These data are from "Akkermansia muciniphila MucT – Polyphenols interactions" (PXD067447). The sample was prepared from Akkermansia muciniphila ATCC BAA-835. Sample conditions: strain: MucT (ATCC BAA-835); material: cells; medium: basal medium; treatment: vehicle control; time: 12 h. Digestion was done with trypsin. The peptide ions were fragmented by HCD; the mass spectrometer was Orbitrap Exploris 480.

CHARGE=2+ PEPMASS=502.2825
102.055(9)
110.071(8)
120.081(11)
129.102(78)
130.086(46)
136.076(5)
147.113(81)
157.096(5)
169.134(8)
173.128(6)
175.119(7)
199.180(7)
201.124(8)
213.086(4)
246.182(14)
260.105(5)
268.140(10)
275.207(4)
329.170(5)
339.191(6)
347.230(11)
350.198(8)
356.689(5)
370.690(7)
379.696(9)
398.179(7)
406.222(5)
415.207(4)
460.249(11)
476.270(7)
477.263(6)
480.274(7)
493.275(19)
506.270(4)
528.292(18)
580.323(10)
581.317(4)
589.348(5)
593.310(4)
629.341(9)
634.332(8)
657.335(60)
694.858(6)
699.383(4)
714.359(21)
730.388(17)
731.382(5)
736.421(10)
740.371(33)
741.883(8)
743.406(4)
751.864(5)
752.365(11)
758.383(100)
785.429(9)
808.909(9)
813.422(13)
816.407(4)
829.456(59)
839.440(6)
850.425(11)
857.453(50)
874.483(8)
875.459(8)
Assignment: (pyro)-QRFLETVK
Probability correct: 0.99
Modified residues: cyclisation to pyroglutamate on the N-terminus | Calculated mass: 1002.5498 Da | Precursor error: +0.6 ppm | Cleavages seen: 6 of 7 | Protein match: 30S ribosomal protein S1 (Amuc_0247, B2UME1) | Location: 177-184 | Neutral mass: 1002.550 Da
Peak assignments:
- 758.383: b6
- 147.113: y1
- 129.102: y1-H2O
- 657.335: b5
- 829.456: a7
- 857.453: b7
- 130.086: y1-NH3
- 740.371: b6-H2O
- 493.275: precursor-H2O^2+
- 528.292: b4
- 730.388: a6
- 246.182: y2
- 347.230: y3
- 120.081: immonium F
- 736.421: y6
- 268.140: b2
- 102.055: immonium E
- 379.696: b6^2+
- 629.341: a5
- 201.124: int. TV
- 398.179: b3-NH3
- 370.690: b6-H2O^2+
- 476.270: y4
- 839.440: b7-H2O
- 173.128: int. TV-CO
- 589.348: y5
- 329.170: b5^2+
- 415.207: b3